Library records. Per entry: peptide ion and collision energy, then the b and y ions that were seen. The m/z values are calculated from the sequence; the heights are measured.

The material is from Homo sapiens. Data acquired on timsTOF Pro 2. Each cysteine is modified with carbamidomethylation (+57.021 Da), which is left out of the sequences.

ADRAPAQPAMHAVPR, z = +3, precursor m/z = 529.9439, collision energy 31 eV
256.135(72) b5^2
272.172(6) y2
291.653(65) b6^2
355.683(64) b7^2
355.692(52) y6^2
371.240(39) y3
414.210(51) b4
439.728(43) b9^2
439.737(84) y8^2
442.277(52) y4
573.777(58) b11^2
579.336(100) y5
582.299(41) b6
609.296(55) b12^2
710.358(69) b7
710.377(15) y6
781.414(43) y7
807.411(32) b8
878.448(40) b9
878.466(71) y8
1009.488(30) b10
1077.562(27) y10
1174.615(34) y11

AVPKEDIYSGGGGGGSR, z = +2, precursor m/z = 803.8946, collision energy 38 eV
268.166(63) b3
433.215(26) y5
547.258(61) y7
604.280(39) y8
640.330(54) b6
691.312(18) y9
753.414(57) b7
854.375(100) y10
916.477(44) b8
967.459(78) y11
1060.531(38) b10
1082.486(54) y12
1211.529(62) y13
1339.624(47) y14
1436.676(28) y15

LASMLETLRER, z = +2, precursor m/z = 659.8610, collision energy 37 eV
272.160(100) b3
403.201(58) b4
645.328(67) b6
746.375(30) b7
803.437(41) y6
916.521(59) y7
1134.594(28) y9
1144.603(67) b10

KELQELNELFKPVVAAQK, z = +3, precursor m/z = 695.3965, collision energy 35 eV
258.145(44) b2
346.208(92) y3
356.721(93) y7^2
417.246(61) y4
516.314(85) y5
615.366(52) y11^2
628.330(48) b5
672.388(55) y12^2
712.435(100) y7
728.930(75) y13^2
735.404(88) b12^2
741.414(61) b6
784.938(48) b13^2
793.451(61) y14^2
834.472(36) b14^2
840.530(27) y8
855.457(71) b7
857.480(35) y15^2
869.991(60) b15^2
905.509(37) b16^2
914.022(46) y16^2
978.544(63) y17^2
984.500(40) b8
987.599(24) y9
1097.584(58) b9
1100.683(7) y10
1244.652(28) b10
1343.768(32) y12
1372.747(57) b11

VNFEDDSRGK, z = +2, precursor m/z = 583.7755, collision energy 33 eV
214.119(76) b2
562.294(55) y5
605.257(100) b5
677.321(53) y6
806.364(81) y7
953.432(8) y8
1020.438(46) b9
1067.475(50) y9

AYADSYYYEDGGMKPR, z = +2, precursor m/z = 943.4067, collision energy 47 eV
272.172(28) y2
306.145(100) b3
400.267(40) y3
421.172(30) b4
508.204(48) b5
588.329(31) y5
645.350(29) y6
671.267(58) b6
760.377(51) y7
834.330(43) b7
889.420(37) y8
997.394(45) b8
1052.483(43) y9
1126.436(39) b9
1215.546(37) y10
1241.463(58) b10
1378.610(55) y11
1465.642(15) y12
1651.706(7) y14

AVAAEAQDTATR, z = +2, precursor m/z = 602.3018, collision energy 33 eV
242.150(79) b3
276.167(53) y2
313.187(9) b4
442.230(54) b5
448.251(53) y4
513.267(97) b6
563.278(100) y5
641.325(42) b7
691.337(85) y6
756.352(40) b8
762.374(95) y7
857.400(47) b9
891.417(59) y8
962.454(95) y9
1033.491(22) y10